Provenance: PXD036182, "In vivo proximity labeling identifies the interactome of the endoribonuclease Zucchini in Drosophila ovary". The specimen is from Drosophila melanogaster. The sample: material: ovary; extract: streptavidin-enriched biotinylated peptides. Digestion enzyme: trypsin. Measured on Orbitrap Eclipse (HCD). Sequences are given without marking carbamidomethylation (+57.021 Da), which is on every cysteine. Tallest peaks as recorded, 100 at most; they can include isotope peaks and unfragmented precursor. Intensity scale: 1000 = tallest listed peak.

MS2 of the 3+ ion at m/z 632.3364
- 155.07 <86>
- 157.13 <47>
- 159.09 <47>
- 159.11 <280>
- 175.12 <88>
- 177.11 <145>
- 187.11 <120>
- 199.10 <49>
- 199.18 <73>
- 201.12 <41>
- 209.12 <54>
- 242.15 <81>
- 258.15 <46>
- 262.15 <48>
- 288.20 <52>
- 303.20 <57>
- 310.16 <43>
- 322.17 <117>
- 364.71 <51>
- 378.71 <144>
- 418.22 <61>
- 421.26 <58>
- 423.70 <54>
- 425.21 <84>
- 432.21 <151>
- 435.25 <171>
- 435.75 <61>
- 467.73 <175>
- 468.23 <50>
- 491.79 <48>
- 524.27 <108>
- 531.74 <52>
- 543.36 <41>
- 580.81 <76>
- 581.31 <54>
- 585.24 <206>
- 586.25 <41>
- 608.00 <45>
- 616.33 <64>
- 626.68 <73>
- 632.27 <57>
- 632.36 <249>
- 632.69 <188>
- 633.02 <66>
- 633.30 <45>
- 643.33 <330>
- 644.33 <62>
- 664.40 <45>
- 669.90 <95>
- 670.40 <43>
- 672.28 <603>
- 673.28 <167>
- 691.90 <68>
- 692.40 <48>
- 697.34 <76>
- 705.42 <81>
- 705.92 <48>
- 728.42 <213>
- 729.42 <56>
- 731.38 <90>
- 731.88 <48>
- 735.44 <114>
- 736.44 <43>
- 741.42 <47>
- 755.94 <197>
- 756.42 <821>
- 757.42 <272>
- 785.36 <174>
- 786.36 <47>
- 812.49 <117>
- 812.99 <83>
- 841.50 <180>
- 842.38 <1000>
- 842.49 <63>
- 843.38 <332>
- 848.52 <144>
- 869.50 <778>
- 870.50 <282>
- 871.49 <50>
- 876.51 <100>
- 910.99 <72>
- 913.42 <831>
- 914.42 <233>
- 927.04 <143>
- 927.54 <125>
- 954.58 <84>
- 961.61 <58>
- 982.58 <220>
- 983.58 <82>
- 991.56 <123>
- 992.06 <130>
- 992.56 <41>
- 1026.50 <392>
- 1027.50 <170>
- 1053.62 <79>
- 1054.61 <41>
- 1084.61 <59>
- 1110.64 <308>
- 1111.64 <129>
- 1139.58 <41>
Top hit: NFRPQIIIAGISCYSR [almost certain]
Formula: C84H135N25O23S
Precursor mass error: -0.5 ppm
Bonds covered: 12 of 15
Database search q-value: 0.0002
From protein: Serine hydroxymethyltransferase (Shmt, Q9W457)
Observed mass: 1893.987 Da
Peak identities:
| m/z | ion |
|---|---|
| 842.38 | y7 |
| 913.42 | y8 |
| 756.42 | b6 |
| 869.50 | b7 |
| 672.28 | y5 |
| 1026.50 | y9 |
| 843.38 | y7 iso1 |
| 643.33 | b5 |
| 1110.64 | b10 |
| 870.50 | b7 iso1 |
| 757.42 | b6 iso1 |
| 914.42 | y8 iso1 |
| 982.58 | b8 |
| 728.42 | a6 |
| 585.24 | y4 |
| 841.50 | a7 |
| 785.36 | y6 |
| 435.25 | b7++ |
| 1027.50 | y9 iso1 |
| 673.28 | y5 iso1 |
| 378.71 | b6++ |
| 1111.64 | b10 iso1 |
| 322.17 | b5++ |
| 175.12 | y1 |
| 425.21 | y3 |
| 954.58 | a8 |
| 983.58 | b8 iso1 |
| 242.15 | internal QI |
| 1053.62 | b9 |
| 644.33 | b5 iso1 |
| 435.75 | b7++ iso1 |
| 418.22 | b3 |
| 729.42 | a6 iso1 |
| 491.79 | b8++ |
| 262.15 | y2 |
| 786.36 | y6 iso1 |
| 258.15 | internal GIS |
| 1054.61 | b9 iso1 |
| 1139.58 | y10 |
| 201.12 | internal IS |
| 586.25 | y4 iso1 |